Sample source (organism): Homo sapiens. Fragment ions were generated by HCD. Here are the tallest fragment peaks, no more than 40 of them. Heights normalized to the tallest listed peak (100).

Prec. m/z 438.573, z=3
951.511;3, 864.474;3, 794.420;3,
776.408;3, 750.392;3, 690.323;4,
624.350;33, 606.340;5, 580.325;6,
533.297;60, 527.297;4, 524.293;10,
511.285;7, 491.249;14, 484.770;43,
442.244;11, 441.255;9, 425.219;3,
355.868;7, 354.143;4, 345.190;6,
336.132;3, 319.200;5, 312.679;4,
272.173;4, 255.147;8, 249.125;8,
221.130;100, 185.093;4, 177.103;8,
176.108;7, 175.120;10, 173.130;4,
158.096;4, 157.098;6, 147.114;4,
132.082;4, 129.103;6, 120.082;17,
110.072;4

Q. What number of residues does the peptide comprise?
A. The peptide has 12 residues.

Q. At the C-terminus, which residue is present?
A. Arginine, R.

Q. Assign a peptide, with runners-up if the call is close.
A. TFPSTRPPGTPR - 0.99

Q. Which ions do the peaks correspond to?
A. y1 = 175.120, y2 = 272.173, y5 = 527.297, y6 = 624.350, y6++ = 312.679, y8++ = 441.255, y9++ = 484.770, y10++ = 533.297, y10+++ = 355.868, b2 = 249.125, y2-NH3 = 255.147, y6-H2O = 606.340, y8-NH3 = 864.474, y9-NH3 = 951.511, y10-H2O++ = 524.293, a2 = 221.130, int(PS-CO) = 157.098, int(PS) = 185.093, int(STR) = 345.190, int(PSTR) = 442.244, Imm-F = 120.082